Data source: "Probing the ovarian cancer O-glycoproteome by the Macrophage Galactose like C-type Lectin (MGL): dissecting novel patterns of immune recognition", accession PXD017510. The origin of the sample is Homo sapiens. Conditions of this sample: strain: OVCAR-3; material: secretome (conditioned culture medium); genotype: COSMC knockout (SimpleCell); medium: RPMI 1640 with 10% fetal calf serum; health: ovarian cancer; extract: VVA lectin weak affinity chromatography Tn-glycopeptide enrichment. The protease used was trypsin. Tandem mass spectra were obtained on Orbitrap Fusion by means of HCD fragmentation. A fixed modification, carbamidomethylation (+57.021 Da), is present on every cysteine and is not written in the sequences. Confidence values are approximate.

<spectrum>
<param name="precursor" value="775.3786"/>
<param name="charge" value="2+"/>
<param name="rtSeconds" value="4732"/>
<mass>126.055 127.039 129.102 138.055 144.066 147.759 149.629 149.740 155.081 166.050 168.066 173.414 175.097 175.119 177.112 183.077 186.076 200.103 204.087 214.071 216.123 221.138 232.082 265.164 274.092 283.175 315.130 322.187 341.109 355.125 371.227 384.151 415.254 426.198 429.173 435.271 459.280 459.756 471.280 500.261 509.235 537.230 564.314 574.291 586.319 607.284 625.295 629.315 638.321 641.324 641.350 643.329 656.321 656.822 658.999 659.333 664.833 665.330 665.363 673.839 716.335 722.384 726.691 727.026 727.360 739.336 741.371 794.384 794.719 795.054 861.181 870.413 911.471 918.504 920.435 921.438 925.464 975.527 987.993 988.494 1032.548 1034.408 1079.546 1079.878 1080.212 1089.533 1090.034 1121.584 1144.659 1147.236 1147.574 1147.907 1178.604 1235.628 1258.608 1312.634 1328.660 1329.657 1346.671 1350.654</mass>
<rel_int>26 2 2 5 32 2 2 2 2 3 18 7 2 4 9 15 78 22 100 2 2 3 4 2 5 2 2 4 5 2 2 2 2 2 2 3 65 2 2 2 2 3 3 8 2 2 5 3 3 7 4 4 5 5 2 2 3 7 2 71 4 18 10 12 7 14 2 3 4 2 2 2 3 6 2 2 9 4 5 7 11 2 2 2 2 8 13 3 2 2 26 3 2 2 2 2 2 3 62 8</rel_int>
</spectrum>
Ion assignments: -
Putative peptide: no confident match